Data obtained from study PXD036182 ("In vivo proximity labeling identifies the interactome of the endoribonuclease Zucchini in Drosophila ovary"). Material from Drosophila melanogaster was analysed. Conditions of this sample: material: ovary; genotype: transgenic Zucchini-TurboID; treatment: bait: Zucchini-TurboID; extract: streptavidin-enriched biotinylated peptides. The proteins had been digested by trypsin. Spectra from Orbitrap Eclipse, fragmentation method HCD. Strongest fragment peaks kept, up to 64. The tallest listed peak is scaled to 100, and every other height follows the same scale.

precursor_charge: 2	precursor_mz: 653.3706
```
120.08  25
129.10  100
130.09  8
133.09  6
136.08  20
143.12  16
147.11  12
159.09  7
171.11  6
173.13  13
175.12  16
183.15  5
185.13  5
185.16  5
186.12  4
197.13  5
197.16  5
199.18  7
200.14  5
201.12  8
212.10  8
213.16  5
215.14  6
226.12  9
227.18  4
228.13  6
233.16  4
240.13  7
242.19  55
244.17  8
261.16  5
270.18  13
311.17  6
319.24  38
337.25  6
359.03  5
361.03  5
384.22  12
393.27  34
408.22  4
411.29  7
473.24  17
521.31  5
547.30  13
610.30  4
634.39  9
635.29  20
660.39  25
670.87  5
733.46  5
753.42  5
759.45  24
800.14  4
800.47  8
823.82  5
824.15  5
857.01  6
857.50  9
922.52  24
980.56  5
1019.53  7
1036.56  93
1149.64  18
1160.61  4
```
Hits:
  [Carbamidomethyl]-VLNYVLMQLR (75%)
  none of these (25%)
Peaks accounted for: {"a1": 129.10, "y8": 1036.56, "a2": 242.19, "y5": 660.39, "y7": 922.52, "imm. Y": 136.08, "y9": 1149.64, "y1": 175.12, "b2": 270.18, "b3": 384.22, "y8-NH3": 1019.53, "internal LN": 228.13, "internal VL": 213.16, "internal LN-CO": 200.14, "internal VL-CO": 185.16}